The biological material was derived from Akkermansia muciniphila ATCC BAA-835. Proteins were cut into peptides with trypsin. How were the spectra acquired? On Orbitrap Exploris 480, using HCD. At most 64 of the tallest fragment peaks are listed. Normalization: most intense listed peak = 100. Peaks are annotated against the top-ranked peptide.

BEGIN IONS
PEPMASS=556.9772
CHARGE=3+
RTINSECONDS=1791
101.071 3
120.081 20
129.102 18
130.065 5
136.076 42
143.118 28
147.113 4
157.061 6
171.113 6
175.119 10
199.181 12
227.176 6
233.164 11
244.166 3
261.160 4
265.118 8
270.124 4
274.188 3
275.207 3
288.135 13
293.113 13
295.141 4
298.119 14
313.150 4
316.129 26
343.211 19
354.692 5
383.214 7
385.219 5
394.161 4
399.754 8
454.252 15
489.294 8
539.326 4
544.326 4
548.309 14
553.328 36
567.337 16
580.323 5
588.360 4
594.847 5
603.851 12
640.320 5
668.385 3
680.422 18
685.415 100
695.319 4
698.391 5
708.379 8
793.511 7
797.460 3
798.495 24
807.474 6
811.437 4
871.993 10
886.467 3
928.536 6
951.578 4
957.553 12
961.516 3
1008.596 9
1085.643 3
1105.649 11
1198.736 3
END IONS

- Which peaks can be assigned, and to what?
  y1 +R at 175.119 | y3 +AH at 383.214 | y4 +A at 454.252 | y5 +L at 567.337 | y6 +L at 680.422 | y7 +I at 793.511 | y9 +GT at 951.578 | y10 +G at 1008.596 | y11 +P at 1105.649 | y11++ at 553.328 | y12++ +T at 603.851 | b2 +GI at 171.113 | y11-H2O++ at 544.326 | y12-H2O++ at 594.847 | a2 at 143.118 | int(TPGG) at 313.150 | int(YET) at 394.161 | Y immonium at 136.076

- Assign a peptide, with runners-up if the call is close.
  1) GIYETPGGTILLAAHR (prob. 99%)

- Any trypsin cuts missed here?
  No site was missed.

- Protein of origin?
  Argininosuccinate synthase (argG, B2UP27), residues 297 to 312.

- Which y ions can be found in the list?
  y1, y3, y4, y5, y6, y7, y9, y10, y11 and y12.

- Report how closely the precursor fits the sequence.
  The computed m/z is 556.9738; the error is therefore +6.1 ppm.